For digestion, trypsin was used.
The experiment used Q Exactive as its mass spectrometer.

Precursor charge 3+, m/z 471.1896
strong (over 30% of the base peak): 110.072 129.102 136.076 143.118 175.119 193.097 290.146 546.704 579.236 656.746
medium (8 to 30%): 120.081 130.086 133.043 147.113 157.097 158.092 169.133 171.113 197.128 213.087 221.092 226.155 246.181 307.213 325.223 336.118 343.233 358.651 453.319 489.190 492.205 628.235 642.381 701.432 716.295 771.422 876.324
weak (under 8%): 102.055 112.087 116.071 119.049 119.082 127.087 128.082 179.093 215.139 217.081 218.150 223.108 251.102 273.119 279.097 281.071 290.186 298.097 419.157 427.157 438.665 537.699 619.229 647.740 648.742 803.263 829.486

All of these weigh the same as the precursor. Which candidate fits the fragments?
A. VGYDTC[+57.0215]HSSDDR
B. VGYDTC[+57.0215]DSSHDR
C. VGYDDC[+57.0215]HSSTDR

A, namely VGYDTC[+57.0215]HSSDDR.

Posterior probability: 0.99
What each peak is:
110.072 imm. H
112.087 imm. R-NH3
129.102 a_2
133.043 imm. C(cam)
136.076 imm. Y
157.097 b_2
158.092 y_1-NH3
175.119 y_1
193.097 int GY-CO
217.081 int DT
221.092 int GY
251.102 int YD-CO
273.119 y_2-NH3
279.097 int YD
290.146 y_2
298.097 int C[+57.0215]H
336.118 int GYD
358.651 y_6²⁺
419.157 y_10³⁺
427.157 int HSSD
438.665 y_7²⁺
489.190 y_8²⁺
492.205 y_4
537.699 y_9-H2O²⁺
546.704 y_9²⁺
579.236 y_5
619.229 b_11²⁺
628.235 y_10²⁺
647.740 y_11-H2O²⁺
656.746 y_11²⁺
716.295 y_6
876.324 y_7